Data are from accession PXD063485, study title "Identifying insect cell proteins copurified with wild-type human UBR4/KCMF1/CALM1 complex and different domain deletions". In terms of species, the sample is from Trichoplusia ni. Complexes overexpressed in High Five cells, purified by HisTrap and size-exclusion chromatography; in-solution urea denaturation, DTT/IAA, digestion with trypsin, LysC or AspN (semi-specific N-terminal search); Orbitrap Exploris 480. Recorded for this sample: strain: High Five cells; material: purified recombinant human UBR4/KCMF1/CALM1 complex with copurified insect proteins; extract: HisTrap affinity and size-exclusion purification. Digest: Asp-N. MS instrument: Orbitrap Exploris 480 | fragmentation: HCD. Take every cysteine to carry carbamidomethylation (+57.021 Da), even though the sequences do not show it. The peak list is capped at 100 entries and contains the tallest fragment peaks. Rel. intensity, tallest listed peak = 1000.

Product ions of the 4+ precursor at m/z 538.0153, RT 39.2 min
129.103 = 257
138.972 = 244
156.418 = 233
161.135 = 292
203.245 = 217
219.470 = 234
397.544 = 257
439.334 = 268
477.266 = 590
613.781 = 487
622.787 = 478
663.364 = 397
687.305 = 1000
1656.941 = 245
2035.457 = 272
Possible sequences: {"DNRPASRSSGESELSVSGVSK": "60%"}
Marked peaks:
y5	477.266
y7	663.364
b12 2+	622.787
b13 2+	687.305
y1-H2O	129.103
b12-H2O 2+	613.781